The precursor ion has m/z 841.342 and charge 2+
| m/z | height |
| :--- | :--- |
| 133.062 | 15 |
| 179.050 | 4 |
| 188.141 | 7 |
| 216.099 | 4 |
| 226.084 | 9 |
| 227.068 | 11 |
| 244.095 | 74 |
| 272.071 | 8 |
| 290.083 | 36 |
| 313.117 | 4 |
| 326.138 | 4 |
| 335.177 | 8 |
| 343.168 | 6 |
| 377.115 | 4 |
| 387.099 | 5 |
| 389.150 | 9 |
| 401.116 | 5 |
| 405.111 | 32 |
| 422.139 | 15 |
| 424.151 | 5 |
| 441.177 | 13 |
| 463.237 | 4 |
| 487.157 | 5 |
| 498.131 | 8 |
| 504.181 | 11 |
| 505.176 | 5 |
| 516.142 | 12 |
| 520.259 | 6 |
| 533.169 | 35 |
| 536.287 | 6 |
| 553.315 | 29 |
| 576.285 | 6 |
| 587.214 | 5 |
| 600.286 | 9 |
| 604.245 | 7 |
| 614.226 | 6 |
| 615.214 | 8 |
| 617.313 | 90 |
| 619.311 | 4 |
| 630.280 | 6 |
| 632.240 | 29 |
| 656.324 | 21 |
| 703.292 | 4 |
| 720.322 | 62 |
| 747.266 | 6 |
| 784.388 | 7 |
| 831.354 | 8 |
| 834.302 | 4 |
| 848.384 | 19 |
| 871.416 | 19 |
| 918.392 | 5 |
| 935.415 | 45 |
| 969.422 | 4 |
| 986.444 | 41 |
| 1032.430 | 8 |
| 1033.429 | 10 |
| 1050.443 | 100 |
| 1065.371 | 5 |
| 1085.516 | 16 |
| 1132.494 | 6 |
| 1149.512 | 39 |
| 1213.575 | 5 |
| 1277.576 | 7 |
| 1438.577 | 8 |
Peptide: DQ[Deamidated]C[Carbamidomethyl]QVDSQC[Carbamidomethyl]PGQMK
ID confidence: leaning
Other possibilities: DQC[Carbamidomethyl]Q[Deamidated]VDSQC[Carbamidomethyl]PGQMK - doubtful
Protein: WAP four-disulfide core domain protein 2 (WFDC2, Q14508); Position in protein: 95-108; Species: Homo sapiens; Neutral mass: 1680.669 Da
Explained peaks (best match):
int. SQ	216.099
b2-H2O	227.068
int. Q[Deamidated]C[Carbamidomethyl]	290.083
a3	377.115
b3-H2O	387.099
b3	405.111
y4	463.237
a4	505.176
b4-NH3	516.142
b4	533.169
a5	604.245
b5-H2O	614.226
b5-NH3	615.214
y11-H2O(2+)	630.280
b5	632.240
y6-NH3	703.292
y6	720.322
b6	747.266
y7-NH3	831.354
b7	834.302
y7	848.384
y8-NH3	918.392
y8	935.415
y9-H2O	1032.430
y9-H2O isotope	1033.429
y9	1050.443
y10-NH3	1132.494
y10	1149.512
y11	1277.576

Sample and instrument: Biological source: Homo sapiens. The sample was digested using trypsin. The technique used to fragment the peptides was HCD.